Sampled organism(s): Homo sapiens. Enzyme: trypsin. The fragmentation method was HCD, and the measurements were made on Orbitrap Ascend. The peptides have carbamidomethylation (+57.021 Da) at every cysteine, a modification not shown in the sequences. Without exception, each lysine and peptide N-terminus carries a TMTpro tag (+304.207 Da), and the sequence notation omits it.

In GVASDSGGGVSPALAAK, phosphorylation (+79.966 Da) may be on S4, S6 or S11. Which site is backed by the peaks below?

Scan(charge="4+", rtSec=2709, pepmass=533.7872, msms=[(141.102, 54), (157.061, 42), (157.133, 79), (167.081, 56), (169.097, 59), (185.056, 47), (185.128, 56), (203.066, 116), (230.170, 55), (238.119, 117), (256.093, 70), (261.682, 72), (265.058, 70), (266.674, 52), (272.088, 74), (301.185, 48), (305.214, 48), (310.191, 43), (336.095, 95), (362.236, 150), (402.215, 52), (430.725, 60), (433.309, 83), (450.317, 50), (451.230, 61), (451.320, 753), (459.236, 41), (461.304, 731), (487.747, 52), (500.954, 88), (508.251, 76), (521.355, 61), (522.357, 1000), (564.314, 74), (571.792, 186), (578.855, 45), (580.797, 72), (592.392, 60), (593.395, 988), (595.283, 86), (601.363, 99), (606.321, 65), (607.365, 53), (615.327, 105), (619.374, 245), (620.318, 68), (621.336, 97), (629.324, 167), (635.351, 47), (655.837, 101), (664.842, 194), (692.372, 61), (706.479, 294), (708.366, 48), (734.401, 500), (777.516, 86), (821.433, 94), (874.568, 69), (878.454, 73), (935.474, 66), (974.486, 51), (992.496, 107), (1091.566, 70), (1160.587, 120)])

S11 bears the modification, and the peptide is GVASDSGGGVS(+79.97)PALAAK. Looking at b_6 at 821.433, b_7 at 878.454 and b_9 at 992.496, the match is with S11, not with S6. The site that agrees with b_4 at 619.374, b_5 at 734.401 and b_9 at 992.496 is S11 and not S4.

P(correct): 0.98
Fragment annotation:
  141.102 internal PA-CO
  157.133 internal AL-CO
  169.097 internal PA
  185.056 internal SD-H2O
  185.128 internal AL
  203.066 internal SD
  261.682 y_2 2+
  265.058 internal S(+79.97)P
  305.214 whole tag
  336.095 internal S(+79.97)PA
  362.236 b_1
  433.309 a_2
  451.320 y_1
  461.304 b_2
  522.357 y_2
  578.855 y_10-H3PO4 2+
  593.395 y_3
  601.363 b_4-H2O
  607.365 y_11-H3PO4 2+
  619.374 b_4
  706.479 y_4
  734.401 b_5
  777.516 y_5
  821.433 b_6
  874.568 y_6
  878.454 b_7
  935.474 b_8
  974.486 b_9-H2O
  992.496 b_9
  1091.566 b_10
  1160.587 b_11-H3PO4